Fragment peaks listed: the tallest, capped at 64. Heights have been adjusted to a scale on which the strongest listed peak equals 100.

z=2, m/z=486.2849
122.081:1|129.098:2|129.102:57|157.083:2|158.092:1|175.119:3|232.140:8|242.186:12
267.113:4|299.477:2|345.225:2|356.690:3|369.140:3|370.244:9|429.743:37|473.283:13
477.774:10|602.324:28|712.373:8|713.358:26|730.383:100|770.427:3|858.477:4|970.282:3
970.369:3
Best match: LKQEQIGR
Confidence: confident
Mass error: -0.8 ppm | Intensity explained: 77% | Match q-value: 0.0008 | From protein: Uncharacterized protein (SS50377_19177, V6LB46) | Protein's organism: Spironucleus salmonicida | Observed mass: 970.555 Da | Residues the ladder does not order: none
Fragment assignments: 158.092 is y1-17, 175.119 is y1, 232.140 is y2, 242.186 is b2, 345.225 is y3, 356.690 is y6-18^2, 370.244 is b3, 429.743 is y7^2, 473.283 is y4, 477.774 is precursor-17^2, 602.324 is y5, 712.373 is y6-18, 713.358 is y6-17, 730.383 is y6, 858.477 is y7

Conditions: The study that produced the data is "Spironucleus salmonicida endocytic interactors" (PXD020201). Species sampled: Spironucleus salmonicida. Sample details: extract: native anti-HA co-immunoprecipitation eluate. Protease: trypsin. The peptides were measured on Orbitrap Fusion Lumos.